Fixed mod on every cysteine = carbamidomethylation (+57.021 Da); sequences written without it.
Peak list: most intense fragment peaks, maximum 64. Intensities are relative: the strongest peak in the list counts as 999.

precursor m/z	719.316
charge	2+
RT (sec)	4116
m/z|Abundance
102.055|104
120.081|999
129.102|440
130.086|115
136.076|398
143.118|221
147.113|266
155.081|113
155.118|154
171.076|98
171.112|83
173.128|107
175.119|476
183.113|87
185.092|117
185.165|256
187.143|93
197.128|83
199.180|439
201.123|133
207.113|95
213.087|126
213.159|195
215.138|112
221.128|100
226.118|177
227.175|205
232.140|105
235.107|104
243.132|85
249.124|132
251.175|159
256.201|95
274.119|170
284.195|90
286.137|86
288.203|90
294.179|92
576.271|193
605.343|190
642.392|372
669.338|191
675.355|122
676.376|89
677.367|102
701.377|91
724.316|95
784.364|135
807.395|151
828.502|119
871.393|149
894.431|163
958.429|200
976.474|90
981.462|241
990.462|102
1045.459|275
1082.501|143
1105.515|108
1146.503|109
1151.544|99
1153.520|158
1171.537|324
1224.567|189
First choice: GSFTSSSN[+0.9840]FM[+15.9949]SIR - near certain, 99%
Modifications: deamidation on N8 and oxidation on M10
Monoisotopic mass: 1436.6242 Da
Matched intensity: 32%
Cleavages seen: 8 of 12
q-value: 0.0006
Organism: Homo sapiens
Measured neutral mass: 1436.617 Da
Order not fixed by the main ion series: G1-F3, F9-S11
Labelled peaks: 120.081 F immonium, 175.119 y_1, 274.119 b_3-H2O, 288.203 y_2, 605.343 y_5-CH4SO, 669.338 y_5, 784.364 y_6, 807.395 y_7-CH4SO, 871.393 y_7, 894.431 y_8-CH4SO, 958.429 y_8, 981.462 y_9-CH4SO, 1045.459 y_9, 1146.503 y_10

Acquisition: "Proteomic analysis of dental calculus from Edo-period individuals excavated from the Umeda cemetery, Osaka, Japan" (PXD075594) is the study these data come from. The sample was prepared from Homo sapiens. The sample: material: dental calculus (archaeological). Proteolysis: trypsin. The instrument was Q Exactive Plus, and the fragmentation method was HCD.